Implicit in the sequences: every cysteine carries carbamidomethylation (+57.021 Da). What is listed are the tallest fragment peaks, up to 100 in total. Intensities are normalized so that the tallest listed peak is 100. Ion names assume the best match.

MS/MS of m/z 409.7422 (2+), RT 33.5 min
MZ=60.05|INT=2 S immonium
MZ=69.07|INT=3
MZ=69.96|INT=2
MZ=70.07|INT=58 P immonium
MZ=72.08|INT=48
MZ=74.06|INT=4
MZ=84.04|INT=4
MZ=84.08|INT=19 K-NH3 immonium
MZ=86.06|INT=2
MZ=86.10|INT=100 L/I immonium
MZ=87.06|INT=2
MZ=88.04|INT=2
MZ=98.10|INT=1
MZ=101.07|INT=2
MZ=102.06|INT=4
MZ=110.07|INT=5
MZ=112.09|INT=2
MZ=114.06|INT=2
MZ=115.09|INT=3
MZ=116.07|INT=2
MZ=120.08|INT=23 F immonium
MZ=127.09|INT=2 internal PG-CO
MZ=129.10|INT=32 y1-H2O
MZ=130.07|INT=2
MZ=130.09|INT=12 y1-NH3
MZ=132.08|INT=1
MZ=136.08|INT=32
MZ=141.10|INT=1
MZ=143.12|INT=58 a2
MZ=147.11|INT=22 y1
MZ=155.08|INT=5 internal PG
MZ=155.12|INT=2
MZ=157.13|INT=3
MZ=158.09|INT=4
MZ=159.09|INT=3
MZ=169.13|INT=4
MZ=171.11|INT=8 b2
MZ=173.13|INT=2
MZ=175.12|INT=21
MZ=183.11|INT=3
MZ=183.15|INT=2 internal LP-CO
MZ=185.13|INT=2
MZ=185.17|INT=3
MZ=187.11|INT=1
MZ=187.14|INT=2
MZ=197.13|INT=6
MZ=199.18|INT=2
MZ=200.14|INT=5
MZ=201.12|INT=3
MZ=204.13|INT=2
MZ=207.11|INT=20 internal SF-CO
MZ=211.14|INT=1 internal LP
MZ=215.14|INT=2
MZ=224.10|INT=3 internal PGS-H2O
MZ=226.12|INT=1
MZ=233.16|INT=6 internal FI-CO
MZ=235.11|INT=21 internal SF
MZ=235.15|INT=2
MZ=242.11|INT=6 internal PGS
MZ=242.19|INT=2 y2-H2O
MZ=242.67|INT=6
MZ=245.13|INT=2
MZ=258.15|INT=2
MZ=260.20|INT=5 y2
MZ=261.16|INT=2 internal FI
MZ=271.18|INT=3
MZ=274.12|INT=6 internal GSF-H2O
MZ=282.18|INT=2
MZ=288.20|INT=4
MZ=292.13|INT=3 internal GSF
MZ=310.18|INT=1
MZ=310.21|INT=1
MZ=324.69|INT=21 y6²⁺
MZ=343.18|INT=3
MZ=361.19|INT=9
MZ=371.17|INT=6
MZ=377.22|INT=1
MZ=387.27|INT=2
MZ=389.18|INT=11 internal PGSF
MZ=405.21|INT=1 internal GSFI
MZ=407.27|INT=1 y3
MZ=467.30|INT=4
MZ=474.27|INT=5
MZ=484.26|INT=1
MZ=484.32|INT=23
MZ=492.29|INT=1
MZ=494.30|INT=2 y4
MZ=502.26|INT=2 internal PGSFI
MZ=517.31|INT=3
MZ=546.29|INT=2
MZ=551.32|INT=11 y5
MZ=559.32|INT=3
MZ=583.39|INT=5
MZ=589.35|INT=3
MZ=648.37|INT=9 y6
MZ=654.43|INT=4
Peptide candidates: {"GLPGSFIK": "secure, 99%"}
Mods: none | Chemical formula: C39H63N9O10 | Calculated monoisotopic mass: 817.4698 Da | Error: +0.1 ppm | Intensity explained: 62% | Backbone bonds with an ion: 6 of 7 | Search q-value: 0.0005 | Measured neutral mass: 817.470 Da | Order not fixed by the main ion series: G1-L2

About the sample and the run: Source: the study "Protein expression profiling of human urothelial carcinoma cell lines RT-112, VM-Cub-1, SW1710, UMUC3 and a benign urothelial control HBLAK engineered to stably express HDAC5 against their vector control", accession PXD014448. The sample comes from Homo sapiens. Sample details: strain: SW1710; material: cultured cells; genotype: empty vector control; health: urothelial carcinoma; medium: DMEM GlutaMAX with 10% fetal calf serum. Proteolysis: trypsin. Which instrument and fragmentation? Q Exactive and HCD.